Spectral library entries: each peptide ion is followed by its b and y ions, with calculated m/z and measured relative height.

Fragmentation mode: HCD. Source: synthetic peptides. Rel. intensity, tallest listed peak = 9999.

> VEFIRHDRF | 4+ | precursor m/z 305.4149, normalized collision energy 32
422.233; 9999 = y6 2+ / 322.187; 5234 = y2 /
574.273; 4775 = y4 / 437.214; 4306 = y3 /
365.691; 3925 = y5 2+ / 287.640; 2773 = y4 2+ /
495.767; 1800 = y7 2+

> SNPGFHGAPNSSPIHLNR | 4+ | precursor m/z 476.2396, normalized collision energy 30
749.442; 9999 = y6 / 567.625; 9120 = y16 3+ /
375.224; 8422 = y6 2+ / 539.305; 8329 = y4 /
202.082; 8232 = b2 / 567.804; 6503 = y10 2+ /
519.278; 5566 = y9 2+ / 270.156; 5063 = y4 2+ /
462.257; 4067 = y8 2+ / 378.872; 3921 = y10 3+ /
402.246; 3855 = y3 / 175.119; 3203 = y1 /
467.244; 2822 = y13 3+ / 535.274; 2284 = y15 3+ /
652.389; 1902 = y5 / 700.363; 1226 = y13 2+ /
631.834; 1170 = y12 2+ / 433.201; 1033 = b9 2+ /
516.267; 1033 = y14 3+ / 836.474; 893 = y7 /
289.162; 787 = y2 / 923.506; 745 = y8

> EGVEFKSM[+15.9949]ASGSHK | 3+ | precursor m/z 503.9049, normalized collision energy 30
548.266; 9999 = y10 2+ / 612.788; 7978 = y11 2+ /
474.732; 4614 = y9 2+ / 820.362; 4372 = y8 /
586.294; 4118 = y6 / 515.257; 3686 = y5 /
147.113; 3152 = y1 / 187.071; 2964 = b2 /
690.832; 2063 = y13 2+ / 428.225; 1914 = y4 /
286.140; 954 = b3 / 284.172; 908 = y2

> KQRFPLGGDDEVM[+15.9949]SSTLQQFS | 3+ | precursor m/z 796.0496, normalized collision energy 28
1067.515; 9999 = b19 2+ / 1003.486; 8979 = b18 2+ /
939.457; 7387 = b17 2+ / 253.118; 6469 = y2 /
882.915; 6303 = b16 2+ / 671.841; 2981 = b12 2+ /
745.359; 2917 = b13 2+ / 788.875; 2488 = b14 2+ /
832.391; 2289 = b15 2+ / 622.307; 1853 = b11 2+ /
106.050; 1276 = y1 / 381.177; 1178 = y3 /
1243.607; 764 = b11 / 560.330; 726 = b4 /
557.786; 654 = b10 2+ / 770.467; 636 = b6 /
509.235; 541 = y4

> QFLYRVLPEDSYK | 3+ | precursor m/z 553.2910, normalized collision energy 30
738.330; 9999 = y6 / 553.796; 6923 = y9 2+ /
691.869; 5371 = y11 2+ / 635.327; 3237 = y10 2+ /
147.113; 2563 = y1 / 369.669; 2541 = y6 2+ /
397.208; 1820 = y3 / 765.404; 1656 = y12 2+ /
512.235; 1177 = y4 / 641.278; 929 = y5 /
310.176; 676 = y2 / 756.380; 359 = b12 2+ /
851.415; 341 = y7 / 807.451; 335 = b6 /
276.134; 317 = b2 / 950.483; 205 = y8 /
920.535; 182 = b7 / 404.229; 168 = b6 2+ /
573.819; 157 = b9 2+ / 631.332; 154 = b10 2+ /
552.282; 148 = b4 / 199.108; 90 = y3 2+

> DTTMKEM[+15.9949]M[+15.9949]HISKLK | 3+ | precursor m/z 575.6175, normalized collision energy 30
754.885; 9999 = y12 2+ / 147.113; 6962 = y1 /
704.361; 6616 = y11 2+ / 638.841; 5688 = y10 2+ /
217.082; 5185 = b2 / 475.324; 5136 = y4 /
588.408; 3662 = y5 / 260.197; 2827 = y2 /
733.328; 2502 = b12 2+ / 510.272; 2444 = y8 2+ /
789.870; 2156 = b13 2+ / 318.130; 1405 = b3 /
725.467; 1124 = y6 / 363.237; 882 = y6 2+ /
625.764; 727 = b10 2+ / 436.755; 722 = y7 2+ /
805.409; 665 = y13 2+ / 706.308; 623 = b6 /
388.292; 508 = y3 / 289.136; 447 = b5 2+

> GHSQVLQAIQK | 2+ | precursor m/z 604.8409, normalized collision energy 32
195.088; 9999 = b2 / 1014.594; 6445 = y9 /
821.426; 2678 = b8 / 700.435; 2622 = y6 /
927.562; 2096 = y8 / 275.171; 1955 = y2 /
282.120; 1932 = b3 / 459.293; 1737 = y4 /
799.504; 1653 = y7 / 509.247; 1636 = b5 /
934.510; 1438 = b9 / 147.113; 1211 = y1 /
388.255; 1083 = y3 / 622.331; 1075 = b6 /
576.330; 1030 = y10 2+ / 750.389; 1018 = b7 /
410.178; 958 = b4 / 411.217; 925 = b8 2+ /
375.698; 484 = b7 2+ / 1062.569; 373 = b10 /
311.669; 209 = b6 2+ / 467.759; 40 = b9 2+ /
400.255; 36 = y7 2+